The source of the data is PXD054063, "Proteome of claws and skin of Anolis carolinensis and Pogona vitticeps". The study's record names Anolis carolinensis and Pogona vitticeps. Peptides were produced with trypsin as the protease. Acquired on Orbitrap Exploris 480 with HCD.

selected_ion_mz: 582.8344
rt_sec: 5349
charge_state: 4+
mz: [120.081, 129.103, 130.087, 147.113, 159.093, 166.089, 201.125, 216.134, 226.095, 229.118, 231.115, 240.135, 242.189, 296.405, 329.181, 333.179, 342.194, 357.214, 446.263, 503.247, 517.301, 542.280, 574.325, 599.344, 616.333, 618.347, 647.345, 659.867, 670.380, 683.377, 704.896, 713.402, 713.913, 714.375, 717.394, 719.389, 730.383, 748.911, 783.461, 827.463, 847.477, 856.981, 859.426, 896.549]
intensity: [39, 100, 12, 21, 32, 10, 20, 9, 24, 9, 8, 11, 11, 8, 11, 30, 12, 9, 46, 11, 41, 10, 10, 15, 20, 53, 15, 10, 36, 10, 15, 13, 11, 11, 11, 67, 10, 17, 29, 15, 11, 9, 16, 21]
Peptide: LKDLEALLNSKEAALTTALGEK (almost certain, 99%)
Mods: none | Elemental formula: C102H178N26O35 | Monoisotopic mass: 2327.2948 Da | Explained intensity: 66% | Backbone bonds with an ion: 14 of 21 | From protein: Lamin isoform X1 (LMNA, A0ABM5F3T8) | Protein's organism: Pogona vitticeps | Precursor neutral mass: 2327.308 Da | Stretches of unproven order: L1-K2, L4-E5, S10-A13, A14-L15, G20-E21
Explained peaks: 129.103 = y1-H2O | 130.087 = y1-NH3 | 147.113 = y1 | 201.125 = internal DL-CO | 216.134 = internal SK | 229.118 = internal DL | 242.189 = b2 | 329.181 = internal KEA | 333.179 = y3 | 357.214 = b3 | 446.263 = y4 | 517.301 = y5 | 599.344 = b5 | 618.347 = y6 | 659.867 = y13++ | 670.380 = b6 | 704.896 = b13-NH3++ | 713.402 = b13++ | 719.389 = y7 | 783.461 = b7 | 847.477 = b16-NH3++ | 856.981 = y17-NH3++ | 896.549 = b8